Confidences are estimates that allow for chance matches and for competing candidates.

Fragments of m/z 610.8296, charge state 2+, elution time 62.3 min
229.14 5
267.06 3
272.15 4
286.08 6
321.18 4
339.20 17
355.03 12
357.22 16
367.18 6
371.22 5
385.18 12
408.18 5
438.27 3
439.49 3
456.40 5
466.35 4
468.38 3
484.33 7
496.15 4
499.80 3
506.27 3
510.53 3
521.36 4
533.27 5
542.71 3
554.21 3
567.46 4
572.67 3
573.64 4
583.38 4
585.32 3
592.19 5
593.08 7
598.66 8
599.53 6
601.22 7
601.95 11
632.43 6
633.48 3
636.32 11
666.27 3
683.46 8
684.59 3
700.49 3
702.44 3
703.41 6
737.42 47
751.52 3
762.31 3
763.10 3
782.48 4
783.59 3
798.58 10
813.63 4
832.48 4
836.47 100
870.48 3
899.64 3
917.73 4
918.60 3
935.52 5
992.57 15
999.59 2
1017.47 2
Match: LDGVVTDLGFGK
Conf.: near certain
Runners-up: n/a
Modifications: none | Elemental formula: C55H89N13O18 | Precursor error: -0.2 ppm | Backbone bonds with an ion: 9 of 11 | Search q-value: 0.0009 | Observed mass: 1219.645 Da
Assignments:
* 408.18 = y4
* 521.36 = y5 +L
* 636.32 = y6 +D
* 737.42 = y7 +T
* 836.47 = y8 +V
* 935.52 = y9 +V
* 992.57 = y10 +G
* 229.14 = b2 +LD
* 286.08 = b3 +G
* 385.18 = b4 +V
* 484.33 = b5 +V
* 585.32 = b6 +T
* 700.49 = b7 +D
* 870.48 = b9 +LG
* 1017.47 = b10 +F
* 367.18 = b4-H2O
* 466.35 = b5-H2O
* 999.59 = b10-H2O
* 357.22 = a4
* 601.95 = parent-H2O 2+

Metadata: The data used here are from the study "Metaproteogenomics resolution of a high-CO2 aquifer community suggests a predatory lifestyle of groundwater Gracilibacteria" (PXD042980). Recorded for this sample: organism: groundwater microbial community; material: filtered groundwater biomass; setting: high-CO2 cold-water geyser groundwater; extract: SDS protein extract, in-gel tryptic digest. The digestion used trypsin. The instrument in this experiment was LTQ Orbitrap Elite; ions were fragmented by CID. Expect fragment mass errors of up to 0.5 m/z.